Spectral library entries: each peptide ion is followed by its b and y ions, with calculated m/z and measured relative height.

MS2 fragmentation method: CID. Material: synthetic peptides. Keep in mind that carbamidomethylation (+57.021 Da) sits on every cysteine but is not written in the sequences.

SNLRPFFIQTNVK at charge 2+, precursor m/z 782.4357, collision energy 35
246.181; 5 = y2
315.166; 5 = b3
351.711; 1 = y6^2+
358.198; 1 = b6^2+
360.224; 7 = y3
425.245; 3 = y7^2+
431.732; 4 = b7^2+
461.272; 23 = y4
471.267; 42 = b4
488.274; 12 = b8^2+
498.779; 1 = y8^2+
547.306; 2 = y9^2+
552.303; 23 = b9^2+
568.320; 1 = b5
589.330; 15 = y5
602.827; 26 = b10^2+
625.356; 5 = y10^2+
659.849; 10 = b11^2+
681.898; 10 = y11^2+
702.414; 16 = y6
709.383; 58 = b12^2+
715.389; 21 = b6
738.920; 3 = y12^2+
849.483; 13 = y7
862.457; 58 = b7
975.541; 100 = b8
996.551; 2 = y8
1093.604; 62 = y9
1103.600; 87 = b9
1204.647; 31 = b10
1249.705; 2 = y10
1318.690; 47 = b11
1362.789; 1 = y11
1417.759; 50 = b12

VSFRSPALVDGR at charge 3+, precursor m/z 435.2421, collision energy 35
174.087; 1 = y3^2+
175.119; 4 = y1
187.108; 11 = b2
223.622; 8 = y4^2+
232.140; 20 = y2
280.164; 18 = y5^2+
289.158; 1 = b5^2+
334.176; 1 = b3
337.685; 2 = b6^2+
347.167; 47 = y3
364.208; 4 = y7^2+
373.203; 19 = b7^2+
429.745; 16 = b8^2+
446.236; 51 = y4
479.279; 20 = b9^2+
485.775; 3 = y9^2+
490.277; 3 = b4
536.793; 10 = b10^2+
559.309; 100 = y10^2+
559.320; 100 = y5
565.304; 1 = b11^2+
577.309; 2 = b5
602.825; 53 = y11^2+
630.357; 2 = y6
674.362; 1 = b6
727.410; 1 = y7
745.399; 18 = b7
814.442; 1 = y8
858.483; 12 = b8

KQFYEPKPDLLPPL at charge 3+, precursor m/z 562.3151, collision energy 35
229.155; 12 = y2
257.161; 1 = b2
284.150; 1 = b4^2+
326.207; 65 = y3
348.671; 1 = b5^2+
404.229; 1 = b3
439.292; 1 = y4
461.245; 1 = b7^2+
495.305; 1 = y9^2+
567.285; 3 = b9^2+
567.293; 3 = b4
623.827; 2 = b10^2+
667.403; 1 = y6
680.369; 100 = b11^2+
696.335; 8 = b5
728.895; 11 = b12^2+
764.455; 1 = y7
777.422; 2 = b13^2+
793.388; 4 = b6
892.550; 1 = y8
921.483; 1 = b7
989.603; 1 = y9
1018.536; 1 = b8

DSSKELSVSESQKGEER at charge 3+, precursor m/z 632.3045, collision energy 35
203.066; 1 = b2
217.106; 2 = y3^2+
274.122; 1 = b5^2+
290.098; 1 = b3
304.162; 8 = y2
309.664; 2 = y5^2+
374.180; 1 = b7^2+
417.209; 7 = y7^2+
418.193; 3 = b4
423.714; 1 = b8^2+
433.204; 3 = y3
467.230; 2 = b9^2+
481.731; 2 = y8^2+
490.226; 19 = y4
525.247; 20 = y9^2+
531.751; 4 = b10^2+
547.236; 7 = b5
574.781; 100 = y10^2+
575.267; 15 = b11^2+
618.297; 30 = y11^2+
618.321; 30 = y5
639.296; 1 = b12^2+
660.320; 4 = b6
674.839; 22 = y12^2+
703.344; 1 = b13^2+
731.855; 7 = b14^2+
739.360; 31 = y13^2+
746.379; 4 = y6
747.352; 5 = b7
796.376; 5 = b15^2+
803.408; 12 = y14^2+
833.411; 7 = y7
846.420; 10 = b8
846.924; 10 = y15^2+
860.897; 7 = b16^2+
890.440; 1 = y16^2+
933.452; 2 = b9
962.454; 2 = y8
1049.486; 4 = y9
1062.495; 2 = b10
1148.554; 1 = y10
1149.527; 1 = b11
1235.586; 1 = y11
1277.586; 2 = b12

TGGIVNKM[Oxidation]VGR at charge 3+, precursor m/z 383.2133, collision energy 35
159.076; 19 = b2
166.108; 1 = y3^2+
175.119; 2 = y1
216.098; 9 = b3
232.140; 8 = y2
239.626; 3 = y4^2+
303.673; 7 = y5^2+
329.182; 19 = b4
331.209; 9 = y3
335.698; 2 = b7^2+
360.695; 20 = y6^2+
409.215; 4 = b8^2+
410.229; 83 = y7^2+
428.250; 3 = b5
458.750; 4 = b9^2+
466.771; 23 = y8^2+
478.244; 7 = y4
487.260; 7 = b10^2+
495.282; 100 = y9^2+
523.792; 93 = y10^2+
542.293; 1 = b6
606.339; 1 = y5
670.388; 3 = b7
720.382; 1 = y6
817.424; 1 = b8
819.451; 1 = y7

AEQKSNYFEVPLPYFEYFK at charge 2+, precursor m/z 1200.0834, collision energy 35
457.241; 9 = b4
457.245; 9 = y3
544.273; 4 = b5
549.249; 1 = b9^2+
586.287; 7 = y4
602.308; 1 = y9^2+
647.309; 1 = b11^2+
658.315; 6 = b6
716.363; 1 = y11^2+
733.356; 13 = y5
752.378; 2 = b13^2+
821.379; 15 = b7
871.429; 1 = y13^2+
896.419; 4 = y6
907.443; 1 = b15^2+
928.451; 1 = y14^2+
968.447; 12 = b8
993.472; 100 = y7
1036.014; 17 = y16^2+
1053.496; 2 = b17^2+
1097.490; 21 = b9
1100.043; 8 = y17^2+
1106.556; 7 = y8
1127.031; 3 = b18^2+
1164.565; 2 = y18^2+
1203.609; 17 = y9
1293.611; 2 = b11
1302.677; 50 = y10
1406.695; 30 = b12
1431.719; 24 = y11
1503.748; 1 = b13
1578.788; 34 = y12
1666.811; 4 = b14
1741.851; 9 = y13
1813.880; 2 = b15
1855.894; 7 = y14
1942.922; 16 = b16
1942.926; 16 = y15

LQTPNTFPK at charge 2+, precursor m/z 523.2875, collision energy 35
242.150; 39 = b2
244.166; 6 = y2
303.666; 1 = y5^2+
343.198; 15 = b3
352.192; 1 = y6^2+
391.234; 3 = y3
402.716; 2 = y7^2+
440.250; 1 = b4
466.745; 5 = y8^2+
492.282; 1 = y4
554.293; 1 = b5
606.325; 1 = y5
655.341; 1 = b6
703.377; 38 = y6
802.409; 3 = b7
804.425; 100 = y7
899.462; 1 = b8
932.484; 1 = y8

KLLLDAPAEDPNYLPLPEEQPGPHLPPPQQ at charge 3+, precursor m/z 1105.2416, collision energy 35
355.270; 2 = b3
372.188; 5 = y3
376.239; 1 = b7^2+
408.722; 1 = y7^2+
457.248; 1 = y8^2+
468.354; 3 = b4
469.241; 10 = y4
476.279; 1 = b9^2+
534.285; 4 = y10^2+
566.293; 41 = y5
582.319; 1 = b11^2+
583.381; 7 = b5
598.315; 2 = y11^2+
639.340; 3 = b12^2+
654.419; 13 = b6
662.836; 1 = y12^2+
679.377; 6 = y6
720.872; 28 = b13^2+
727.357; 1 = y13^2+
751.471; 3 = b7
777.414; 55 = b14^2+
816.436; 2 = y7
822.508; 3 = b8
825.940; 7 = b15^2+
832.426; 1 = y15^2+
882.483; 100 = b16^2+
913.489; 5 = y8
951.551; 11 = b9
970.510; 6 = y9
1019.026; 4 = y18^2+
1066.578; 28 = b10
1067.563; 74 = y10
1076.047; 1 = y19^2+
1124.573; 12 = y20^2+
1163.631; 1 = b11
1172.607; 2 = b21^2+
1182.087; 6 = y21^2+
1195.622; 13 = y11
1201.118; 2 = b22^2+
1249.644; 1 = b23^2+
1277.674; 6 = b12
1282.127; 2 = y23^2+
1318.174; 1 = b24^2+
1324.664; 5 = y12
1366.172; 4 = y25^2+
1423.242; 3 = b26^2+
1440.737; 22 = b13
1453.707; 2 = y13
1520.295; 1 = b28^2+
1550.760; 45 = y14
1553.821; 81 = b14
1593.311; 1 = y29^2+
1663.844; 2 = y15
1760.897; 36 = y16
1763.958; 29 = b16
1861.011; 1 = b17